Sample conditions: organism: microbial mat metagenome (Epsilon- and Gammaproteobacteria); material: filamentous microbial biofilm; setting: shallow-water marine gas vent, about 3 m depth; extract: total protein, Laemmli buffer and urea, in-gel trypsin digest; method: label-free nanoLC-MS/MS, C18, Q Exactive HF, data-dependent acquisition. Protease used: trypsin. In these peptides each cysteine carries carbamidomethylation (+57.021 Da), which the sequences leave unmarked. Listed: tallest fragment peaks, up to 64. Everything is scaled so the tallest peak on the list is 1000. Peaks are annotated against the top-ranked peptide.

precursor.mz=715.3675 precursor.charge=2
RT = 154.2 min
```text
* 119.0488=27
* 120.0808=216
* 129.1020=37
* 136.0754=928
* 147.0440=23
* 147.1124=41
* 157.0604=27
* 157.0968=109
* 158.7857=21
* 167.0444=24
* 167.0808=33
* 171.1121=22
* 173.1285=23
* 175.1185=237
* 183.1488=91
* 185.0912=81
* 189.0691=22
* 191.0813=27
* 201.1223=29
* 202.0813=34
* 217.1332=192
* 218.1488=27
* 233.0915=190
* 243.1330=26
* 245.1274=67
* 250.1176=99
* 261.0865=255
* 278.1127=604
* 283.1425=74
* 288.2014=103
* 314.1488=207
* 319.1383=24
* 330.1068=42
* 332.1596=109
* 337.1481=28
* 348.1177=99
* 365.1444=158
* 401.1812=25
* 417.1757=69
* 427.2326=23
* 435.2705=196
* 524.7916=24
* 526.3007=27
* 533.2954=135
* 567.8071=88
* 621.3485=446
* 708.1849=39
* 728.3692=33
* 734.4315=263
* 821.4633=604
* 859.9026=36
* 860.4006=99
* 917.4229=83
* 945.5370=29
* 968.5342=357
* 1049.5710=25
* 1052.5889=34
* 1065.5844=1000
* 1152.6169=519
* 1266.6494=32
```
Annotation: y1 at 175.1185; y2 at 288.2014; y3 at 435.2705; y4 at 621.3485; y5 at 734.4315; y6 at 821.4633; y7 at 968.5342; y8 at 1065.5844; y8 2+ at 533.2954; y9 at 1152.6169; y10 at 1266.6494; b2 at 278.1127; b3 at 365.1444; y9-H2O 2+ at 567.8071; b2-NH3 at 261.0865; b3-NH3 at 348.1177; a2 at 250.1176; a3 at 337.1481; internal SP-CO at 157.0968; internal SP-H2O at 167.0808; internal SL-CO at 173.1285; internal SP at 185.0912; internal SL at 201.1223; internal NS at 202.0813; internal PF-CO at 217.1332; internal PF at 245.1274; internal SPF-H2O at 314.1488; internal SPF at 332.1596; imm. F at 120.0808; imm. Y at 136.0754
Interpretation: YNSPFSLWFLR
Certainty: confident, 99%
Formula: C71H96N16O16
Calculated mass: 1428.7190 Da
Precursor error: +1.0 ppm
Bond coverage: 10 of 10
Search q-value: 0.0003
Observed mass: 1428.720 Da
Order not shown by the fragments: none